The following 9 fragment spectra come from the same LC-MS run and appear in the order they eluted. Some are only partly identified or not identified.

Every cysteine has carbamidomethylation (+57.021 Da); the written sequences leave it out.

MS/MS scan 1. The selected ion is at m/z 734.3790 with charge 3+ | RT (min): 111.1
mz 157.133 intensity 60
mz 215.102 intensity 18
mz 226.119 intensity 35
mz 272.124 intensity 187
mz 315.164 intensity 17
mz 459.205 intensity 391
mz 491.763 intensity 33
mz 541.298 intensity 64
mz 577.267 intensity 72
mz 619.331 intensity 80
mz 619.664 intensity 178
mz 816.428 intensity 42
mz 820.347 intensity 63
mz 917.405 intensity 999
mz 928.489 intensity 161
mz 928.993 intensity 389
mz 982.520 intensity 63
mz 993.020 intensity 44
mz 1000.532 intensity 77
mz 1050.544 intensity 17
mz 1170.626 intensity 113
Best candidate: ALSELKEGATVAIPNEGSNSGR selected as M+1, 0.55; alternatively SLAELKEGATVAIPNEGSNSGR selected as M+1, 0.05
Annotation, taking the likeliest candidate: {"a2": 157.133, "internal KEG": 315.164, "y9++": 459.205, "b10-H2O++": 491.763, "b11-H2O++": 541.298, "y6": 577.267, "y8": 820.347, "y9": 917.405, "b10-H2O": 982.520, "b10": 1000.532, "b12": 1170.626}

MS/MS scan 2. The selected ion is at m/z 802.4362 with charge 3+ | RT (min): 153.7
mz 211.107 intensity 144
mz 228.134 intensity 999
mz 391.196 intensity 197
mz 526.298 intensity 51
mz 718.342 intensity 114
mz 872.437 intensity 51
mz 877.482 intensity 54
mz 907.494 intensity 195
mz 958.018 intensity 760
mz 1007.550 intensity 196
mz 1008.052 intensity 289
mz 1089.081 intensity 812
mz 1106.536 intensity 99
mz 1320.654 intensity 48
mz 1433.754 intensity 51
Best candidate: VQYVTGPLIIAVNKTDRMEEK selected as M+1, 0.90
Annotation: {"b2-NH3": 211.107, "b2": 228.134, "b3": 391.196, "y16++": 907.494, "y17++": 958.018, "y18++": 1007.550, "y18++ isotope": 1008.052, "y19++": 1089.081, "y11": 1320.654}

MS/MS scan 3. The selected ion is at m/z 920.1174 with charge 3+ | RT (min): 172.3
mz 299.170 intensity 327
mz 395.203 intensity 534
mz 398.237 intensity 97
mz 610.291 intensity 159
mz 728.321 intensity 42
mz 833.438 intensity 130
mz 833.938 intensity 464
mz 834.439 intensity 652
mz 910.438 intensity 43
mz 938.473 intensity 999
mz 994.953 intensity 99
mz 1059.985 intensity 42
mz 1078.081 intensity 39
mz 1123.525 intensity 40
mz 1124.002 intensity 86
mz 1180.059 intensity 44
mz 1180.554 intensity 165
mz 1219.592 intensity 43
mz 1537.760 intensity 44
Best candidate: IGQVLQEHCLMLDGSHPLAFDYGR selected as M+2, 0.85; alternatively IGQVLQ(deam)EHCLMLDGSHPLAFDYGR selected as M+1, 0.05
Annotation, taking the likeliest candidate: {"b3": 299.170, "y3": 395.203, "b4": 398.237, "y11++": 610.291, "y8": 938.473, "y17++": 994.953, "y19++": 1123.525, "y20++": 1180.059, "y20++ isotope": 1180.554, "y11": 1219.592, "b13": 1537.760}

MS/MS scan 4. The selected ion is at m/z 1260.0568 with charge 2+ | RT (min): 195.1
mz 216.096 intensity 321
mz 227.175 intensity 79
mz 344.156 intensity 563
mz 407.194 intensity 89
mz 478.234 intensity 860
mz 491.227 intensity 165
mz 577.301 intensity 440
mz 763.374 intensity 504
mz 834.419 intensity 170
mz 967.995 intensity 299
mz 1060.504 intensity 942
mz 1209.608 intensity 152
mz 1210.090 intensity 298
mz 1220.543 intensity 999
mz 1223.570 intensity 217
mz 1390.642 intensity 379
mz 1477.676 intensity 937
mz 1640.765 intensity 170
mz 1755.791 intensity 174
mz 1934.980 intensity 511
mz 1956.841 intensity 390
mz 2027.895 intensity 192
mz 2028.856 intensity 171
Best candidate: SQQFASDNYSGICPEAWVAMEK selected as M+1, 0.99
Annotation: {"b2": 216.096, "b3": 344.156, "y3": 407.194, "y4": 478.234, "b4": 491.227, "y5": 577.301, "y6": 763.374, "y7": 834.419, "y9": 1060.504, "y10": 1220.543, "y12": 1390.642, "y13": 1477.676, "y14": 1640.765, "y17": 1956.841, "y18": 2027.895}

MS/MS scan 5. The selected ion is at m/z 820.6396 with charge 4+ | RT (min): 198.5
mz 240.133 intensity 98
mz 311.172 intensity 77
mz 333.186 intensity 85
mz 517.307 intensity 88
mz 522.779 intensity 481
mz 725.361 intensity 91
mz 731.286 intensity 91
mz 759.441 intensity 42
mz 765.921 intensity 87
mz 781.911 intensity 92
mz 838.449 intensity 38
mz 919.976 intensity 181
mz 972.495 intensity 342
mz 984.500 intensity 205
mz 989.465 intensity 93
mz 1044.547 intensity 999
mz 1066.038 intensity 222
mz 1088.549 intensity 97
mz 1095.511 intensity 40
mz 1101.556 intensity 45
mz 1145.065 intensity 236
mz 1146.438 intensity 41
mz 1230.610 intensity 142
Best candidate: EVGSVGQFAGGVPAMCDGVTQGEPGMELAIASR selected as M+2, 0.30; alternatively DIGSVGQFAGGVPAMCDGVTQGEPGMELAIASR selected as M+2, 0.30
Annotation, taking the likeliest candidate: {"internal GGVP": 311.172, "y3": 333.186, "y5": 517.307, "y10++": 522.779, "y7": 759.441, "b11": 989.465, "y10": 1044.547, "y21++": 1095.511, "y12": 1230.610}

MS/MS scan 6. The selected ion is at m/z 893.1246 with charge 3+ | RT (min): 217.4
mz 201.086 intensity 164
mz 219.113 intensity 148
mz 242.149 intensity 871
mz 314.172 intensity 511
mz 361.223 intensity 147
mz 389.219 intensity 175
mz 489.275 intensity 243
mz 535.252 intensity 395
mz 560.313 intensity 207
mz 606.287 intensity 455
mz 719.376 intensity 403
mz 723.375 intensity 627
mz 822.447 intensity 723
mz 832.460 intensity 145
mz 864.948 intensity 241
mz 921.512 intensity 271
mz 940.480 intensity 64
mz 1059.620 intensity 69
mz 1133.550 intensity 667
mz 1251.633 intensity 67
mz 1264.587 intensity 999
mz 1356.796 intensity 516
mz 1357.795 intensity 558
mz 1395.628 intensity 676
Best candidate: GIDIAGDLGQPVFAASDGAVVYAGSGLR selected as M+1, 0.90
Annotation: {"internal IAG": 242.149, "internal VFAA": 389.219, "y5": 489.275, "y6": 560.313, "y7": 723.375, "y8": 822.447, "y9": 921.512, "b10": 940.480, "y13": 1251.633}

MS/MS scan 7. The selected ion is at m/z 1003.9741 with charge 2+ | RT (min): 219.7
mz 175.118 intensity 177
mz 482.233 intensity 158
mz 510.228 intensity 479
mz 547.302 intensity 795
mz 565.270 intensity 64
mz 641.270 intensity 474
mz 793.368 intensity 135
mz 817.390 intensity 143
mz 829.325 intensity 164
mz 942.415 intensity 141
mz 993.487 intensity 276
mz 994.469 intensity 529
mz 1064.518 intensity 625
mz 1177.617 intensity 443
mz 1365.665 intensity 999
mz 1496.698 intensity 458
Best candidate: VTGDHMGMLATVMN(deam)GLAMR selected as M+1, 0.90
Annotation: {"y1": 175.118, "a5": 482.233, "b5": 510.228, "y5": 547.302, "b6": 641.270, "y7": 793.368, "y15++": 817.390, "b8": 829.325, "b9": 942.415, "y9": 993.487, "parent-H2O++": 994.469, "y10": 1064.518, "y11": 1177.617, "y13": 1365.665, "y14": 1496.698}

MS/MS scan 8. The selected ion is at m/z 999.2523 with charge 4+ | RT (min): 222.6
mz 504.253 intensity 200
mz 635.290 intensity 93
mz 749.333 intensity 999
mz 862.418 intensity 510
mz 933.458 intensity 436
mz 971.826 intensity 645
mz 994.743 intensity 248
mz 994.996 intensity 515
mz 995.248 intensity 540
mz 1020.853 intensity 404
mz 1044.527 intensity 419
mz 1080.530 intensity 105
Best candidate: GFTLDRELGSFVLTHENIRVPETTAEFAINMSNQR selected as M+1, 0.55
Annotation: {"y4": 504.253, "y5": 635.290, "y6": 749.333, "y7": 862.418, "y8": 933.458, "b26+++": 971.826, "parent-NH3++++": 994.743, "parent-NH3++++ isotope": 994.996, "parent-NH3++++ 2nd isotope": 995.248, "b27+++": 1020.853, "b28+++": 1044.527, "y9": 1080.530}

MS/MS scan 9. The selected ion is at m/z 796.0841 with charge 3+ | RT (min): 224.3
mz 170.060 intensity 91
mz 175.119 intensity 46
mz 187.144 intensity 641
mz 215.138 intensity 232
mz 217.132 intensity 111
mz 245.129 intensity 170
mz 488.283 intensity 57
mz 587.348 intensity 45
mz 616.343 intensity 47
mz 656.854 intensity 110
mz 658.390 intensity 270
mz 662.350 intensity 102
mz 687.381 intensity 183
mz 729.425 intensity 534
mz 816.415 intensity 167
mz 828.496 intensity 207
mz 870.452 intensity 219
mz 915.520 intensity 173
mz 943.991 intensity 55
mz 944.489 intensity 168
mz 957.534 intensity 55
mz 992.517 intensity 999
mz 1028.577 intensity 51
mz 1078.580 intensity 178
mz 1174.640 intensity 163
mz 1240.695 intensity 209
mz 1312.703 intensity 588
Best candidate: TLWPFLEANPHYLQSGILER selected as M+2, 0.90
Annotation: {"y1": 175.119, "a2": 187.144, "b2": 215.138, "internal PF-CO": 217.132, "internal PF": 245.129, "y5": 587.348, "y11++": 656.854, "y15++": 870.452, "y8": 915.520, "y16++": 943.991, "y16++ isotope": 944.489, "y17++": 992.517, "y9": 1078.580, "y11": 1312.703}

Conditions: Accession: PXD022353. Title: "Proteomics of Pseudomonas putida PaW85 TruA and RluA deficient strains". The sample was sourced from Pseudomonas putida KT2440. Sample conditions: strain: PaW85 (KT2440 isogenic); material: whole cells; genotype: wild type; medium: M9 glucose + casamino acids; time: mid-log phase. The proteins had been digested by trypsin. Note that the instrument was LTQ Orbitrap XL.